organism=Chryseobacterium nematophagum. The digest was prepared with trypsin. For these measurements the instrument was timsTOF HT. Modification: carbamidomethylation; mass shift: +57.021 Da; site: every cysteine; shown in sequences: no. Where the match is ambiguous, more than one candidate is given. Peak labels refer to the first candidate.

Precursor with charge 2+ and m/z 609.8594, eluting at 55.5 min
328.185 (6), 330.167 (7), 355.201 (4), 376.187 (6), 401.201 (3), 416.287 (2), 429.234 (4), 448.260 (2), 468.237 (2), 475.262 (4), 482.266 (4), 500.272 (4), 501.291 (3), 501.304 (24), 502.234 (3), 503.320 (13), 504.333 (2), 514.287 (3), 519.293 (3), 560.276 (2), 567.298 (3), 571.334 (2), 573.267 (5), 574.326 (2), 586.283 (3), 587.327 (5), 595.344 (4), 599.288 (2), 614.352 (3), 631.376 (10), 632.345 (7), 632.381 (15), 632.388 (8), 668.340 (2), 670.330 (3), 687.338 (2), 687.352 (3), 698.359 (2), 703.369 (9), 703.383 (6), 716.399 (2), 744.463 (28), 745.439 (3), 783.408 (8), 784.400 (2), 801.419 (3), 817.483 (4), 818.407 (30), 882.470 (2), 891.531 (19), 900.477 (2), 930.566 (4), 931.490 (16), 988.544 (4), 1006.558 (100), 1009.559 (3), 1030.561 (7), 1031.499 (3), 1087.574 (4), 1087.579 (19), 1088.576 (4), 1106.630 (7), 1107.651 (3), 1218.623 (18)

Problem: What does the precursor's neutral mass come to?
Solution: By the relation M = (m/z − 1.00728) × 2, M is 1217.704 Da.

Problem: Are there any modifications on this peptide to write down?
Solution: Modifications to report: none.

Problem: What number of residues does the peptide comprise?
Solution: 11 amino acid residues.

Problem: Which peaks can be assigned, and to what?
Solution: 416.287 [y4]; 503.320 [y5]; 631.376 [y6]; 744.463 [y7]; 891.531 [y8]; 1006.558 [y9]; 328.185 [b3]; 716.399 [b6]; 614.352 [y6-17]; 988.544 [y9-18]; 376.187 [int. DFL]

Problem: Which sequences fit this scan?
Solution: LVDFLQSIGVK
Probability: 0.99

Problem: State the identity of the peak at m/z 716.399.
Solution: The peak at m/z 716.399 is assigned to b6, which represents the first 6 residues (LVDFLQ), charge 1+.

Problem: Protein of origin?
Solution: Insulinase family protein (D1632_06190, A0A3M7L9I9), residues 92 to 102 (other genes whose proteins hold it: 1).

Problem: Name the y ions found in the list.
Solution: y4, y5, y6, y7, y8 and y9.